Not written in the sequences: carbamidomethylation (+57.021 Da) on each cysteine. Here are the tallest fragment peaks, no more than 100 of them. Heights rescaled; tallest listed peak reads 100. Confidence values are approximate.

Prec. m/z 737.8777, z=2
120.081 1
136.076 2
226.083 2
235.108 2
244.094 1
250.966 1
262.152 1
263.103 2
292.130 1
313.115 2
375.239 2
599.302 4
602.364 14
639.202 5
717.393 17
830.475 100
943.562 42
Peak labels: y7 (830.475), y8 (943.562), y6 (717.393), y5 (602.364), y3 (375.239), b3-H2O (313.115), b2-H2O (226.083), b2 (244.094), y2 (262.152)
Likeliest peptide: ENSSNILDNLLSR
Estimated confidence: confident
Modifications: none | Calculated monoisotopic mass: 1473.7423 Da | Intensity explained: 91% | Bonds covered: 7 of 12 | Protein: Atrial natriuretic peptide receptor 1 (NPR1, P16066) | Species: Homo sapiens | Neutral mass: 1473.741 Da | Residues the ladder does not order: E1-N2, S3-N5, N9-L10, S12-R13

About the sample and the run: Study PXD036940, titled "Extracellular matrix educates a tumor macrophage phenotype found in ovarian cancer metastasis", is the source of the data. Sample species: Homo sapiens. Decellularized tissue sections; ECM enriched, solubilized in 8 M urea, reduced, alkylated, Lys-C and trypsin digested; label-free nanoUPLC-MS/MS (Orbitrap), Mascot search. The peptides result from digestion with trypsin. Acquisition instrument: Q Exactive.